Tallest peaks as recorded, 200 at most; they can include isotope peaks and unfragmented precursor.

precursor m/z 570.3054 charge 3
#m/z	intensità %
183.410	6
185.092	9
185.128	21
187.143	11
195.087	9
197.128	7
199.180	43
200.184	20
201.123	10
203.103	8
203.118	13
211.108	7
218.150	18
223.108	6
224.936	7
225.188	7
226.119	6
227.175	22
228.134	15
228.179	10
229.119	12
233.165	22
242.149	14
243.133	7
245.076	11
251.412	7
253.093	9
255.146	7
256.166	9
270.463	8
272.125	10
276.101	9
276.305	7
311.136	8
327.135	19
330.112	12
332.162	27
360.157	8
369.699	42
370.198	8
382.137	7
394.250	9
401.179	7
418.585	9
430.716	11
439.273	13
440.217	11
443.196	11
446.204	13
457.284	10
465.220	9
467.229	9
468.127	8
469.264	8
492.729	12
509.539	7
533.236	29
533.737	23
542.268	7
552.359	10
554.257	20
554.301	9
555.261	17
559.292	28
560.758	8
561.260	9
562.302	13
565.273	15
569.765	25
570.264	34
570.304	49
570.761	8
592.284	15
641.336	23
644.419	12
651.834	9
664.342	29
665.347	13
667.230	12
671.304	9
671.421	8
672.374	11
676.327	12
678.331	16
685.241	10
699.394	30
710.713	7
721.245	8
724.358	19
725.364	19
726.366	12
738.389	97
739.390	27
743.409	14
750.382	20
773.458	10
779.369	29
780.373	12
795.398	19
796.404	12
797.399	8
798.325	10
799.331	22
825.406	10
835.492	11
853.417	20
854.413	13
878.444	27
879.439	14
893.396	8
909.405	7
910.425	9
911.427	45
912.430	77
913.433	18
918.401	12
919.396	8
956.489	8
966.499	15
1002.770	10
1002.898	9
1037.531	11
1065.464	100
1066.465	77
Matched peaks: y5 (554.301) | y6 +S (641.336) | y7 +P (738.389) | y7²⁺ (369.699) | y8 +D (853.417) | y9 +L (966.499) | y10 +A (1037.531) | b2 +VQ (228.134) | b4 +M(+15.99)A (446.204) | b5 +L (559.292) | b6 +I (672.374) | b7 +A (743.409) | b2-NH3 (211.108) | b5-NH3 (542.268) | parent³⁺ (570.304) | y7²⁺ 13C (370.198) | y7 13C (739.390) | y8 13C (854.413)
Candidates:
- VQM(+15.99)ALIALDPSNGHVK - 99%
Elemental formula: C74H125N21O23S
Monoisotopic mass: 1707.8978 Da
Explained intensity: 20%
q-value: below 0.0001
From protein: Penicillin-binding protein 1 (ponA, Q8KFZ4)
Protein positions: 373-388
Observed mass: 1707.894 Da
Stretches of unproven order: V1-Q2, M3-A4, N12-K16

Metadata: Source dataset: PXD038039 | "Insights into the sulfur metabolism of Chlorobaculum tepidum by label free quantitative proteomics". The sample material stems from Chlorobaculum tepidum TLS. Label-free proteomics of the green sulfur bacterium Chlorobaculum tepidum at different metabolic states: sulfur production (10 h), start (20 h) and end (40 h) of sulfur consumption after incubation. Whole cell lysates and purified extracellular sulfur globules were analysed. Lysis in S-TRAP buffer, TCEP/IAA, S-TRAP digestion, C18 desalting; nanoLC (C18, 45 min gradient for globules, 180 min for cells) on Orbitrap Fusion Lumos, DDA, HCD. Proteins were subjected to digestion with trypsin. The fragments were produced by HCD.